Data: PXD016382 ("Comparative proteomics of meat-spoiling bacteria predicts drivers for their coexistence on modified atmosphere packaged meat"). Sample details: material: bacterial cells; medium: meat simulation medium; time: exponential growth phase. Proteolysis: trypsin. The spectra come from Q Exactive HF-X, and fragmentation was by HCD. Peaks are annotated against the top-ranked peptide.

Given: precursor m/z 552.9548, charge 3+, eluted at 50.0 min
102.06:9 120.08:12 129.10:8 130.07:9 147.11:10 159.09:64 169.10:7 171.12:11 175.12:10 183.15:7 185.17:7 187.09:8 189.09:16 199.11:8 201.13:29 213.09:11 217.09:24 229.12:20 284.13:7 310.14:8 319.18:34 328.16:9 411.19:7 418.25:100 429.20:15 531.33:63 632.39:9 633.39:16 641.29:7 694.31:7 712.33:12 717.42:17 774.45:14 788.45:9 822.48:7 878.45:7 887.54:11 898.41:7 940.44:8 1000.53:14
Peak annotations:
* 175.12 = y1
* 319.18 = y3
* 418.25 = y4
* 531.33 = y5
* 717.42 = y6
* 788.45 = y7
* 1000.53 = y9
* 229.12 = b2
* 940.44 = b9
* 201.13 = a2
* 171.12 = int PT-CO
* 199.11 = int PT
* 213.09 = int PD
* 284.13 = int PDA
* 310.14 = int EPT-H2O
* 328.16 = int EPT
* 429.20 = int PTET
* 641.29 = int PTETPD
* 102.06 = imm. E
* 159.09 = imm. W
Suggested sequence: VEPTETPDAWIVSGR
Est. probability: 0.99
Molecular formula: C73H113N19O25; Cleavages seen: 8 of 14; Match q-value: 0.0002; Taxon: Brochothrix thermosphacta; Observed mass: 1655.843 Da; Order taken from the database: V1-E2, P3-T6, P7-D8, S13-G14